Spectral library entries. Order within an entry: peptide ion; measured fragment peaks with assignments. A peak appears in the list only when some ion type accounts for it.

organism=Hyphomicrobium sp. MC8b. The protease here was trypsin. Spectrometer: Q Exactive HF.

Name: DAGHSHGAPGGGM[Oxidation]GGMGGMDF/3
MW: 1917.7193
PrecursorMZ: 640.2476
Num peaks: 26
155.081 74 internal PG
159.076 126 a(2)+
161.073 81 internal GM-CO
166.086 972 y(1)+
187.071 78 b(2)+
189.069 74 internal GM
212.103 82 internal PGG
247.074 115 internal MD
263.101 131 y(2)-H2O+
269.124 83 internal PGGG
281.113 554 y(2)+
331.635 74 b(7)++
353.156 127 a(4)+
361.117 102 internal GGMD
367.153 78 b(8)++
381.151 137 b(4)+
501.211 598 b(12)++
577.250 87 a(6)+
603.239 119 b(14)++
605.238 110 b(6)+
631.749 294 b(15)++
662.262 355 b(7)+
705.303 265 a(8)+
715.284 141 b(8)-H2O+
733.303 999 b(8)+
1001.417 150 b(12)+
Confidence in the match: probable, 95%

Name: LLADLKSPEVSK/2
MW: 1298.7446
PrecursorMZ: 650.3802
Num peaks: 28
129.102 652 y(1)-H2O+
130.086 146 y(1)-NH3+
147.112 221 y(1)+
199.180 999 a(2)+
216.133 116 y(2)-H2O+
227.102 106 internal PE
227.175 595 b(2)+
234.145 449 y(2)+
242.186 40 internal LK
300.155 204 internal LAD
314.132 58 internal SPE
326.169 130 internal PEV
333.212 159 y(3)+
387.721 34 y(7)++
413.239 139 b(4)+
444.257 46 y(8)++
501.774 50 y(9)++
537.296 56 y(10)++
541.293 42 y(5)-H2O+
559.308 507 y(5)+
593.841 83 y(11)++
628.330 107 y(6)-H2O+
646.343 380 y(6)+
741.439 50 b(7)+
774.433 250 y(7)+
887.523 157 y(8)+
1002.547 170 y(9)+
1073.580 261 y(10)+
Confidence in the match: confident, 99%